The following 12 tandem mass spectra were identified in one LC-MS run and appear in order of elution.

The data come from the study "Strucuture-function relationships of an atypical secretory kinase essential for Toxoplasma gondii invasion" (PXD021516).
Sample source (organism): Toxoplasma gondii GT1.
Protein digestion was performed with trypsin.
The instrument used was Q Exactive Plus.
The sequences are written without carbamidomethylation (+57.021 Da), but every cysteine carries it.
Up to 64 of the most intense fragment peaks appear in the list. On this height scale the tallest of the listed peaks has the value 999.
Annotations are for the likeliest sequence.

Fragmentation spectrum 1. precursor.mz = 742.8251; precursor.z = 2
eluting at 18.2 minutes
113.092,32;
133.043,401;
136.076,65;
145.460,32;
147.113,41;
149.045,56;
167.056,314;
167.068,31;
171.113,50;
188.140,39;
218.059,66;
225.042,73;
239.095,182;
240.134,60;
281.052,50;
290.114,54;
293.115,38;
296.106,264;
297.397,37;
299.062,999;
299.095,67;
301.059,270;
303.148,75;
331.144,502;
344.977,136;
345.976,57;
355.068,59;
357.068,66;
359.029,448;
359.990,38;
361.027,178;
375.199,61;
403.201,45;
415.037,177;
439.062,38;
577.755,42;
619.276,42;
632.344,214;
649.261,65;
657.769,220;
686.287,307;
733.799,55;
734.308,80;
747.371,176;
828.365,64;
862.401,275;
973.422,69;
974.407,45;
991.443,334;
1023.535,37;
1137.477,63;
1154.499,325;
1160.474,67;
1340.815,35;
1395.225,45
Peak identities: {"147.113": "y1 +K", "632.344": "y5", "747.371": "y6 +D", "862.401": "y7 +D", "991.443": "y8 +E", "1154.499": "y9 +Y", "577.755": "y9++", "657.769": "y10++ +C", "686.287": "y11++ +G", "171.113": "b2 +LG", "331.144": "b3 +C", "973.422": "y8-H2O", "974.407": "y8-NH3", "1137.477": "y9-NH3", "649.261": "y10-NH3++", "303.148": "a3", "734.308": "parent-NH3++", "133.043": "immonium C(cam)", "136.076": "immonium Y"}
Sequence: LGCYEDDTNRNK - 0.99
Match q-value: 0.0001
From protein: Putative heat shock protein 90 (TGGT1_244560, S7VTT7)

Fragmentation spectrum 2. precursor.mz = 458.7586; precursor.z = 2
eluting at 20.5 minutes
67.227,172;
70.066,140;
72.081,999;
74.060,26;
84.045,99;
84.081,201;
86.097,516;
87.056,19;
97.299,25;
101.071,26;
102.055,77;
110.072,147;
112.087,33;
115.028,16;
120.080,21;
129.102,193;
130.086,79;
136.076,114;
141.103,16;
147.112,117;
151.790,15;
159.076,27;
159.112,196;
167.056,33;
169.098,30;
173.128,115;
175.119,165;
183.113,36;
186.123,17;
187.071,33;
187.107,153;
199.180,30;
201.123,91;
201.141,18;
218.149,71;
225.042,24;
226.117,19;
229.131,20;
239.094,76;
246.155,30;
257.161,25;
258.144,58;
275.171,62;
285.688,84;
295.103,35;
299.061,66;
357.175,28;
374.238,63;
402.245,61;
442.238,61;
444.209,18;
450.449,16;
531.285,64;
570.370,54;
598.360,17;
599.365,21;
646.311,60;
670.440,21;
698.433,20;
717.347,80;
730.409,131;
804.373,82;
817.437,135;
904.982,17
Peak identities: {"147.112": "y1 +K", "275.171": "y2 +Q", "374.238": "y3 +V", "730.409": "y7", "817.437": "y8 +S", "187.107": "b2 +VS", "129.102": "y1-H2O", "130.086": "y1-NH3", "257.161": "y2-H2O", "258.144": "y2-NH3", "598.360": "y5-H2O", "169.098": "b2-H2O", "226.117": "b3-H2O", "159.112": "a2", "159.076": "internal GE-CO", "187.071": "internal GE", "357.175": "internal GGEL", "72.081": "immonium V", "84.045": "immonium E-H2O", "84.081": "immonium K-NH3", "86.097": "immonium L/I", "101.071": "immonium Q", "102.055": "immonium E"}
Sequence: VSGGELVQK - 0.99
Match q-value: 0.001
From protein: Putative tat-binding family protein (TGGT1_261010, A0A125YT32)

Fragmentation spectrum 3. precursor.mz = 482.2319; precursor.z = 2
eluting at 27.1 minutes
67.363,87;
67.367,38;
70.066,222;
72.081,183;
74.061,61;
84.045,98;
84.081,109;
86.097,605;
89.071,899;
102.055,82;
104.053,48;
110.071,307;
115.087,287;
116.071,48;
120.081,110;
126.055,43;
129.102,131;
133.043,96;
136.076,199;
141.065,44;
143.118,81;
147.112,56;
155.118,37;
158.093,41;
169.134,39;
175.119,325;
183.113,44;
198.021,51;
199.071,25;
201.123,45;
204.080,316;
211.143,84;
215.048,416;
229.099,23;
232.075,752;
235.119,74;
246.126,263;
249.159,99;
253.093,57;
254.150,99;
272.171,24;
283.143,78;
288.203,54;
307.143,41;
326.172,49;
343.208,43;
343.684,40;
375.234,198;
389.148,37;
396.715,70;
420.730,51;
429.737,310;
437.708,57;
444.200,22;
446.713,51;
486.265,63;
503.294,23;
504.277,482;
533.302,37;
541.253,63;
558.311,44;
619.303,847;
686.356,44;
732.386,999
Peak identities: {"175.119": "y1 +R", "288.203": "y2 +L", "375.234": "y3 +S", "504.277": "y4 +E", "619.303": "y5 +D", "732.386": "y6 +L", "446.713": "y7++ +C", "232.075": "b2 +AC", "158.093": "y1-NH3", "486.265": "y4-H2O", "437.708": "y7-H2O++", "204.080": "a2", "183.113": "internal SL-H2O", "201.123": "internal SL", "389.148": "internal CLD", "84.045": "immonium E-H2O", "86.097": "immonium L/I", "102.055": "immonium E", "133.043": "immonium C(cam)"}
Sequence: ACLDESLR - 0.99
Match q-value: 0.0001
From protein: FUSE-binding protein 2 / KH-type splicing regulatory protein (TGGT1_216670, S7VUJ0)

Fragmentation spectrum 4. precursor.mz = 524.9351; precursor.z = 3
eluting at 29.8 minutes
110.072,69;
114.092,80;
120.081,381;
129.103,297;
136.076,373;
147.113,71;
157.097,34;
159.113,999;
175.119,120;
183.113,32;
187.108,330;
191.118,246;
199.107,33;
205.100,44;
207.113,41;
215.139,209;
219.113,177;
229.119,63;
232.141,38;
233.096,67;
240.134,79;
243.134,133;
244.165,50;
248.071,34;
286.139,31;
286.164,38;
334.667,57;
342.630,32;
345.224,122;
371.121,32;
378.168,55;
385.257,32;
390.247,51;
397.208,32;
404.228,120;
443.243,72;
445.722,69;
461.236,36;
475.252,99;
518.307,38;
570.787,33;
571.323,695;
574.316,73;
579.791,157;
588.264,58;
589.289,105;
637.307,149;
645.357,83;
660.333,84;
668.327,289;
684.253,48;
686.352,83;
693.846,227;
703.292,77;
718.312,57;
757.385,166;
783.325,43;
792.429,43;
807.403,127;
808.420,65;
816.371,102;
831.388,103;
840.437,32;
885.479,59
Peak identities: {"175.119": "y1 +R", "232.141": "y2 +G", "345.224": "y3 +I", "571.323": "y5 +PE", "286.164": "y5++", "686.352": "y6 +D", "757.385": "y7 +A", "885.479": "y8 +K", "443.243": "y8++", "579.791": "y11++ +GSE", "637.307": "y12++ +D", "693.846": "y13++ +L", "187.108": "b2 +SV", "570.787": "y11-H2O++", "397.208": "b4-H2O", "159.113": "a2", "215.139": "internal EI-CO", "229.119": "internal LD", "243.134": "internal EI", "286.139": "internal LDG"}
Sequence: SVLDGSEKADPEIGR - 0.99
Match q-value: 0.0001
From protein: Putative eukaryotic initiation factor-3, subunit 5 (TGGT1_228190, A0A125YGD9)

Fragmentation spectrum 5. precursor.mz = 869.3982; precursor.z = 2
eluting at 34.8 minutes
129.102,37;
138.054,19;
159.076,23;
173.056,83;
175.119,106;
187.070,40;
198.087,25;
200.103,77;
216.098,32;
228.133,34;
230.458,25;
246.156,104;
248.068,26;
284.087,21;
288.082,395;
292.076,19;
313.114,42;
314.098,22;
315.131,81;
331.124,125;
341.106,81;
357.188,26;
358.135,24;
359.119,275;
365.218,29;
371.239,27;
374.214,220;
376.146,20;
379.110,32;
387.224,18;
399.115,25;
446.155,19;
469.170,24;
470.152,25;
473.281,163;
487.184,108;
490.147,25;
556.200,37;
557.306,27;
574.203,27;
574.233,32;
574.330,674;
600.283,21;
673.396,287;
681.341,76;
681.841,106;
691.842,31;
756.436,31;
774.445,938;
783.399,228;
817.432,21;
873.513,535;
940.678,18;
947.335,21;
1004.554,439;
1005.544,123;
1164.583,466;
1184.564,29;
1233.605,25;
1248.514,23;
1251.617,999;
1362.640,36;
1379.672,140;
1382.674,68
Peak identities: {"175.119": "y1 +R", "246.156": "y2 +A", "374.214": "y3 +Q", "473.281": "y4 +V", "574.330": "y5 +T", "673.396": "y6 +V", "774.445": "y7 +T", "873.513": "y8 +V", "1004.554": "y9 +M", "1164.583": "y10 +C", "1251.617": "y11 +S", "1379.672": "y12 +Q", "173.056": "b2 +GD", "288.082": "b3 +D", "359.119": "b4 +A", "574.203": "b6 +QS", "357.188": "y3-NH3", "557.306": "y5-NH3", "756.436": "y7-H2O", "1233.605": "y11-H2O", "1362.640": "y12-NH3", "681.341": "y12-H2O++", "341.106": "b4-H2O", "469.170": "b5-H2O", "470.152": "b5-NH3", "556.200": "b6-H2O", "331.124": "a4", "159.076": "internal DA-CO", "187.070": "internal DA", "198.087": "internal QS-H2O", "200.103": "internal AQ", "216.098": "internal QS", "228.133": "internal VQ", "248.068": "internal SC", "292.076": "internal CM", "315.131": "internal DAQ", "379.110": "internal SCM", "681.841": "y12-H2O++ iso1"}
Sequence: GDDAQSCMVTVTVQAR - 0.99
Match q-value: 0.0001

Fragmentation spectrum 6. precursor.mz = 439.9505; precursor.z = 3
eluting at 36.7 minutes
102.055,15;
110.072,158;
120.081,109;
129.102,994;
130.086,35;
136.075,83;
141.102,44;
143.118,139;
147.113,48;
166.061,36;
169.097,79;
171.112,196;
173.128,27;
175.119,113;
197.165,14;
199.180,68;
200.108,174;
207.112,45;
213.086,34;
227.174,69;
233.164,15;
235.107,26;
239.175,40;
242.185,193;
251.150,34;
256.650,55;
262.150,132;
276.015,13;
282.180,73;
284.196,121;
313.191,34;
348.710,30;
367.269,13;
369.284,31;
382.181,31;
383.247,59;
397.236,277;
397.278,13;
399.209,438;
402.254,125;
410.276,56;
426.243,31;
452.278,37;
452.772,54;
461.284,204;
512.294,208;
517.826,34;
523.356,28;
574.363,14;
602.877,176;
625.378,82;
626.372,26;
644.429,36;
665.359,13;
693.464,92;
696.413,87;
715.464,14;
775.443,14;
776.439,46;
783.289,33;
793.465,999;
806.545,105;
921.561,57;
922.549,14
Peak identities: {"175.119": "y1 +R", "262.150": "y2 +S", "399.209": "y3 +H", "200.108": "y3++", "512.294": "y4 +I", "256.650": "y4++", "625.378": "y5 +L", "313.191": "y5++", "696.413": "y6 +A", "348.710": "y6++", "793.465": "y7 +P", "397.236": "y7++", "921.561": "y8 +K", "461.284": "y8++", "517.826": "y9++ +L", "574.363": "y10++ +L", "383.247": "y10+++", "602.877": "y11++ +G", "402.254": "y11+++", "171.112": "b2 +LG", "284.196": "b3 +L", "397.278": "b4 +L", "693.464": "b7 +KPA", "806.545": "b8 +L", "382.181": "y3-NH3", "776.439": "y7-NH3", "452.278": "y8-H2O++", "452.772": "y8-NH3++", "143.118": "a2", "369.284": "a4", "141.102": "internal PA-CO", "169.097": "internal PA", "199.180": "internal LL-CO", "227.174": "internal LL", "242.185": "internal LK", "251.150": "internal IH", "282.180": "internal PAL", "410.276": "internal LKPA", "110.072": "immonium H"}
Sequence: LGLLKPALIHSR - 0.99
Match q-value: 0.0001
From protein: Tryptophan--tRNA ligase, cytoplasmic (TGGT1_288360, A0A125YPX8)

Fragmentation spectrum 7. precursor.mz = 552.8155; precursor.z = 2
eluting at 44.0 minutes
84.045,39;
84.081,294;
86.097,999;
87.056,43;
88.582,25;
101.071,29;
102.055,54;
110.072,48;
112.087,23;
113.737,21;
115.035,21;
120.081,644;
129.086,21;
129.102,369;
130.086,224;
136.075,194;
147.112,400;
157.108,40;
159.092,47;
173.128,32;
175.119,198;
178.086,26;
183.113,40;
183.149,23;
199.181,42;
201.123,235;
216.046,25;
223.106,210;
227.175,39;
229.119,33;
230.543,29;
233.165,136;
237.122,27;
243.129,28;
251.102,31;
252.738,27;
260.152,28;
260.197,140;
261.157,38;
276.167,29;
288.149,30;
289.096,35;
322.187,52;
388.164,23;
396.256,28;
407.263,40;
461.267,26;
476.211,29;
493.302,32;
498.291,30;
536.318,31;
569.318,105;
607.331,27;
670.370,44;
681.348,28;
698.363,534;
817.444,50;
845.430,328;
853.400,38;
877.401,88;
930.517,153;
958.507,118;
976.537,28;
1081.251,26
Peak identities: {"147.112": "y1 +K", "260.197": "y2 +L", "407.263": "y3 +F", "536.318": "y4 +E", "288.149": "b2 +RM", "498.291": "b4 +PL", "569.318": "b5 +A", "698.363": "b6 +E", "845.430": "b7 +F", "958.507": "b8 +L", "129.102": "y1-H2O", "130.086": "y1-NH3", "930.517": "y8-H2O", "681.348": "b6-NH3", "260.152": "a2", "670.370": "a6", "233.165": "internal FL-CO", "261.157": "internal FL", "84.045": "immonium E-H2O", "84.081": "immonium K-NH3", "86.097": "immonium L/I", "102.055": "immonium E", "112.087": "immonium R-NH3", "120.081": "immonium F"}
Sequence: RMPLAEFLK - 0.99
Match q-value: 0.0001
From protein: Putative peptidase M16 family potein (TGGT1_236210, S7W617)

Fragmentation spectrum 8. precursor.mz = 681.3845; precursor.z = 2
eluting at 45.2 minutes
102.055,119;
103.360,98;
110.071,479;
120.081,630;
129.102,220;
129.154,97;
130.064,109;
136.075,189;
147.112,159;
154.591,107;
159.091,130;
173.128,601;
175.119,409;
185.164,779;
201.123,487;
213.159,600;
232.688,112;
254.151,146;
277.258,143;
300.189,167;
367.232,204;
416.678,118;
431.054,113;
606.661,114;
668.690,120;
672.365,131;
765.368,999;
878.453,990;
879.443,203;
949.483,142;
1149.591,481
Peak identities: {"175.119": "y1 +R", "765.368": "y6", "878.453": "y7 +L", "213.159": "b2 +VL", "367.232": "b4-H2O", "185.164": "a2", "173.128": "internal TV-CO", "201.123": "internal TV", "136.075": "immonium Y"}
Sequence: VLATVLGCPYLR - 0.90
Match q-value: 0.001
From protein: Actin-like protein ALP4 (TGGT1_221410, S7W089)

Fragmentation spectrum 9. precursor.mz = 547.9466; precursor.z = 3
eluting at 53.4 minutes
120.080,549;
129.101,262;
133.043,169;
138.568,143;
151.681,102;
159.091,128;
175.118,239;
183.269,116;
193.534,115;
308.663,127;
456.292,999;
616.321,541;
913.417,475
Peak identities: {"175.118": "y1 +R", "456.292": "y4 +PIA", "616.321": "y5 +C", "308.663": "y5++", "913.417": "b7", "120.080": "immonium F", "133.043": "immonium C(cam)"}
Sequence: YRDFMSLLCPIAR - 0.90
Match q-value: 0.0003
From protein: Putative 26s proteasome regulatory complex subunit (TGGT1_238180, S7URU8)

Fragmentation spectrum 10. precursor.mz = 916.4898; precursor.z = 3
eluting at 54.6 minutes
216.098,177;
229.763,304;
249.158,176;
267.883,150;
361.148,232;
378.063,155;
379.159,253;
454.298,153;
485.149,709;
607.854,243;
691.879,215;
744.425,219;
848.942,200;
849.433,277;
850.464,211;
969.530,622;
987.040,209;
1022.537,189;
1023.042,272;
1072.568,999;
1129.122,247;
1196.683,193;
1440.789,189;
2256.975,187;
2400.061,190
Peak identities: {"744.425": "y7", "969.530": "y9 +PQ", "1196.683": "y11 +VK", "848.942": "y17++", "1022.537": "y20++ +AYL", "216.098": "b2 +NT", "379.159": "b3 +Y", "361.148": "b3-H2O", "1023.042": "y20++ iso1"}
Sequence: NTYLLVAYLGEAAGDVKPQPSLAQTK - 0.90
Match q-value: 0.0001
From protein: Microtubule-binding protein (TGGT1_249990, S7V0P7)

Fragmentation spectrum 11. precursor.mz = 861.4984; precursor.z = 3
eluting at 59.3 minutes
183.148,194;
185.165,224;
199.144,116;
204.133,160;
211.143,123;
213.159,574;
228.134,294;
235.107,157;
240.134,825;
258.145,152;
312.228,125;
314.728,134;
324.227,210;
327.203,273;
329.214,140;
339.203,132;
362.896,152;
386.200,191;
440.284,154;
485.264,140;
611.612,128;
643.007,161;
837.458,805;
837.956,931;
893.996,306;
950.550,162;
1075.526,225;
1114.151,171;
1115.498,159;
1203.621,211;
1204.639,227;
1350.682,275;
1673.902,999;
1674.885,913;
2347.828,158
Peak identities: {"204.133": "y2 +GK", "1075.526": "y10", "1203.621": "y11 +K", "1350.682": "y12 +F", "1673.902": "y15 +PIL", "837.458": "y15++", "893.996": "y16++ +I", "950.550": "y17++ +I", "258.145": "b3 +VAS", "485.264": "b5 +VQ", "240.134": "b3-H2O", "339.203": "b4-H2O", "183.148": "internal IP-CO", "185.165": "internal VI-CO", "199.144": "internal VV", "211.143": "internal IP", "213.159": "internal VI", "228.134": "internal VQ", "312.228": "internal VVI", "324.227": "internal IIP", "327.203": "internal VQV", "386.200": "internal ASVQ", "440.284": "internal QVVI", "837.956": "y15++ iso1"}
Sequence: VASVQVVIIPILFKDENTGEILGK - 0.90
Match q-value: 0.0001
From protein: proline--tRNA ligase (TGGT1_219850, S7V2A6)

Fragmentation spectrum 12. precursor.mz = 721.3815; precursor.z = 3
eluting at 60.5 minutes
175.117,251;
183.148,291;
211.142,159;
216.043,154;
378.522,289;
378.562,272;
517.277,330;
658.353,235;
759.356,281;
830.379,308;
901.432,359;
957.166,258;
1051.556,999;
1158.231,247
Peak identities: {"175.117": "y1 +R", "1051.556": "y9", "759.356": "b7", "830.379": "b8 +A", "901.432": "b9 +A", "517.277": "y9-H2O++", "658.353": "y12-NH3++", "183.148": "internal PL-CO", "211.142": "internal PL"}
Sequence: AHFQGFAAAPLPLTMFSLSR - 0.90
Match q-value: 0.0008
From protein: Bacterial surface antigen (D15) domain-containing protein (TGGT1_205570, S7UU30)